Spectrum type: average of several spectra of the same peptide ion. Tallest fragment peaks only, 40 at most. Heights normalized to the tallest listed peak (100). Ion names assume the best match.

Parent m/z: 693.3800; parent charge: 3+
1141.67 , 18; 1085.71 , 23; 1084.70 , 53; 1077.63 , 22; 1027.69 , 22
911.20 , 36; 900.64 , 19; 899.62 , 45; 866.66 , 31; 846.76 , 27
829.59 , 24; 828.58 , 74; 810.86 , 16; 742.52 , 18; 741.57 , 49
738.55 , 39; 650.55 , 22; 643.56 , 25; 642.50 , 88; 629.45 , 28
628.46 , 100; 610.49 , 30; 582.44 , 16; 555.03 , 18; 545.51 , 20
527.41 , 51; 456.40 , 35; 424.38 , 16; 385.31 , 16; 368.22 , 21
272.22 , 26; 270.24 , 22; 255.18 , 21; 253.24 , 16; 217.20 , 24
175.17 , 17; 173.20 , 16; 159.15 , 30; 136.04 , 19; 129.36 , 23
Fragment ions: 628.46 [y6]; 828.58 [y8]; 1084.70 [y12]; 527.41 [y5]; 741.57 [y7]; 899.62 [y9]; 738.55 [b6]; 456.40 [y4]; 866.66 [b7]; 159.15 [imm(W)]; 610.49 [b5 or y6-H2O]; 629.45 [y6+i]; 272.22 [y2]; 829.59 [y8+i]; 1085.71 [y12+i]; 1027.69 [y11]; 270.24 [b2]; 368.22 [y3-NH3]; 136.04 [b2(2+)]; 900.64 [y9+i]; 555.03 [b10(2+)]; 742.52 [y7+i]; 175.17 [y1]; 424.38 [b4]; 385.31 [y3]; 582.44 [a5]; 253.24 [b2-NH3]
Assignment: LRGPWQQQGGAASLTAALPR (99%)
Calculated mass: 2077.1181 Da
Backbone bonds with an ion: 16 of 19

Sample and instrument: Origin (species): Zea mays. Acquired with HCD fragmentation. Expect fragment mass errors of up to 0.5 m/z.